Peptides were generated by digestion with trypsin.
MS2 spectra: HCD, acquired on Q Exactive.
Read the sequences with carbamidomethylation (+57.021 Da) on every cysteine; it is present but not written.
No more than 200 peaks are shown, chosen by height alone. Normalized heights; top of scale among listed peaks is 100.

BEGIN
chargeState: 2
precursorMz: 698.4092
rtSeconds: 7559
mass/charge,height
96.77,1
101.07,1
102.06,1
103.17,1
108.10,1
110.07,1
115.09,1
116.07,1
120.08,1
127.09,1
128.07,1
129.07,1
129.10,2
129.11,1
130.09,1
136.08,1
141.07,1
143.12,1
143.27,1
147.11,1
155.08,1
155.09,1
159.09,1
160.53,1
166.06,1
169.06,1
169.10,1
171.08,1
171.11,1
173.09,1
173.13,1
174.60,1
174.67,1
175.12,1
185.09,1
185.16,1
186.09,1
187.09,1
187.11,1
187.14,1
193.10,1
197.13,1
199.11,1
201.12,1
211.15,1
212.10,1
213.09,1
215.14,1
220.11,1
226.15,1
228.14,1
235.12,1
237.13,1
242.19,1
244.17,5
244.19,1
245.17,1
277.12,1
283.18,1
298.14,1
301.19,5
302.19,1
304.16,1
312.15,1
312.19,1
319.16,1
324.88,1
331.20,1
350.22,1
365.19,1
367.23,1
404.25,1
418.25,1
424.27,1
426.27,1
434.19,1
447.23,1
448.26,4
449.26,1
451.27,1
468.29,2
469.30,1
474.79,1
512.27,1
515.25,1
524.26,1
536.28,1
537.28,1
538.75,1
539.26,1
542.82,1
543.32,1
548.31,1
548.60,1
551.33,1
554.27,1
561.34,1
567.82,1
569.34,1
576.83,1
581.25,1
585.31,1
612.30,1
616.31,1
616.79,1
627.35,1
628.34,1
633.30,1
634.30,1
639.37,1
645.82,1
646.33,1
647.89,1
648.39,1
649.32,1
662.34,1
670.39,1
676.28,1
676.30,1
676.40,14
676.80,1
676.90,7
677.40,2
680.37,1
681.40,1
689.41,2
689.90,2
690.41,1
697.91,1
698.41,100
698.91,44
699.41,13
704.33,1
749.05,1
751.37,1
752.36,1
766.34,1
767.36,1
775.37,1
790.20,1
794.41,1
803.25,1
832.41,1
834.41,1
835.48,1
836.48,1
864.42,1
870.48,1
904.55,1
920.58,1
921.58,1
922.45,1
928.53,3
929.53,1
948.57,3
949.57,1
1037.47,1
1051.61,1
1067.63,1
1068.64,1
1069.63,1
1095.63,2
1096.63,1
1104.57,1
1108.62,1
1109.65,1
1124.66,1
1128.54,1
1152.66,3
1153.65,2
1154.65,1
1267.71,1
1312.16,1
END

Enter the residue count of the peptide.
Residue count: 14.

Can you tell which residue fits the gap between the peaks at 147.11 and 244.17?
Spacing 97.06 -> proline (P), residue mass 97.05.

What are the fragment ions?
y1 = 147.11, y2 = 244.17, y3 = 301.19, y4 = 448.26, y5 = 561.34, y10 = 928.53, y11 2+ = 542.82, y13 2+ = 647.89, b2 = 199.11, b3 = 312.19, b4 = 468.29, b9 = 835.48, b9 2+ = 418.25, b10 = 948.57, b11 = 1095.63, b11 2+ = 548.31, b12 = 1152.66, b12 2+ = 576.83, y1-H2O = 129.10, y1-NH3 = 130.09, y2-H2O = 226.15, y3-H2O = 283.18, y13-NH3 2+ = 639.37, b4-NH3 = 451.27, b12-H2O 2+ = 567.82, a2 = 171.11, a11 = 1067.63, a12 = 1124.66, p-H2O 2+ = 689.41, p-NH3 2+ = 689.90, p 2+ = 698.41, internal PG-CO = 127.09, internal PG = 155.08, internal PL = 211.15, internal PGG = 212.10, internal LRPG = 424.27, Imm-F = 120.08, y2 M+1 = 245.17, y3 M+1 = 302.19, y4 M+1 = 449.26, y11 2+ M+1 = 543.32, y13 2+ M+1 = 648.39, p 2+ M+1 = 698.91, p 2+ M+2 = 699.41, b9 M+1 = 836.48, y10 M+1 = 929.53, b10 M+1 = 949.57, a11 M+1 = 1068.64, b11 M+1 = 1096.63, b12 M+1 = 1153.65, b12 M+2 = 1154.65

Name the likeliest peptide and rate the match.
TPLRPGGGVIFGPK
Certainty: almost certain

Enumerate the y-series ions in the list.
y1, y2, y3, y4, y5, y10, y11 and y13.

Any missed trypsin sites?
No missed cleavages.

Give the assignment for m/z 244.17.
mz=244.17; ion=y2; description=the last 2 residues (PK), charge 1+

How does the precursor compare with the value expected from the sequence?
+0.3 ppm, based on a calculated m/z of 698.4090.